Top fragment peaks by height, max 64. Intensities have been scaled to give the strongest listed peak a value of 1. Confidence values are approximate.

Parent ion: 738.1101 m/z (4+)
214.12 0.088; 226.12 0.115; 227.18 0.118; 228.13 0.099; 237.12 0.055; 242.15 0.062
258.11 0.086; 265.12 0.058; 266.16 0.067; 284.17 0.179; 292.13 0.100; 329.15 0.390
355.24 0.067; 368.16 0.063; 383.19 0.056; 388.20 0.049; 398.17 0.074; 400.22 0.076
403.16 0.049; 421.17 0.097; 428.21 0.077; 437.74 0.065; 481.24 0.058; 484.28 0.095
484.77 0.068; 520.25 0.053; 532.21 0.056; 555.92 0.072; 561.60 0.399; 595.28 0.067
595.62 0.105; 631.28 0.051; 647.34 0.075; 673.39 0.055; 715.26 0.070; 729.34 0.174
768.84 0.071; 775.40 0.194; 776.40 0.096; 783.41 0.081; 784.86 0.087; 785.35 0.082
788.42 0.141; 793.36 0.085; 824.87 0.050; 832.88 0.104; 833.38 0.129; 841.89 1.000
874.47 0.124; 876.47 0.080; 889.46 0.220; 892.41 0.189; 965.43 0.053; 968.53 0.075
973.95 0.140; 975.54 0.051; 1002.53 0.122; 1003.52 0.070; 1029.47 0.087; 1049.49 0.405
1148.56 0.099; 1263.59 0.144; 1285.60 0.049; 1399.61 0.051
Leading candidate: ILQEYQVQYTPQGDSDDGKGNQTVHK as its M+1 isotope (90%)
Modifications: none
Formula: C126H194N36O46
Theoretical neutral mass: 2947.3948 Da
Backbone bonds with an ion: 14 of 25
Taxon: Mus musculus
Measured neutral mass: 2948.411 Da (M+1 peak)
Ions assigned:
| m/z | ion |
|---|---|
| 226.12 | PQ internal |
| 227.18 | b2 |
| 228.13 | QV internal |
| 237.12 | YT-CO internal |
| 242.15 | LQ internal |
| 258.11 | QE internal |
| 265.12 | YT internal |
| 266.16 | y2-H2O |
| 284.17 | y2 |
| 292.13 | YQ internal |
| 355.24 | b3 |
| 398.17 | PQGD internal |
| 403.16 | QEY-H2O internal |
| 421.17 | QEY internal |
| 484.28 | b4 |
| 484.77 | y9++ |
| 561.60 | y16+++ |
| 595.28 | y17+++ |
| 595.62 | y17+++ M+1 |
| 647.34 | b5 |
| 729.34 | y14++ |
| 775.40 | b6 |
| 783.41 | y7 |
| 784.86 | y15-NH3++ |
| 793.36 | y15++ |
| 832.88 | y16-H2O++ |
| 833.38 | y16-NH3++ |
| 841.89 | y16++ |
| 874.47 | b7 |
| 892.41 | y17++ |
| 965.43 | y18-NH3++ |
| 968.53 | y9 |
| 973.95 | y18++ |
| 1002.53 | b8 |
| 1029.47 | y19-NH3++ |
| 1148.56 | b9-NH3 |

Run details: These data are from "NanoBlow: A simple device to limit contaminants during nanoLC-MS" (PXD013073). Sample from Mus musculus. Sample details: material: brain tryptic digest; dose: 100 ng peptide injected. The protein sample was treated with trypsin for digestion. The instrument was Q Exactive, and the fragmentation method was HCD.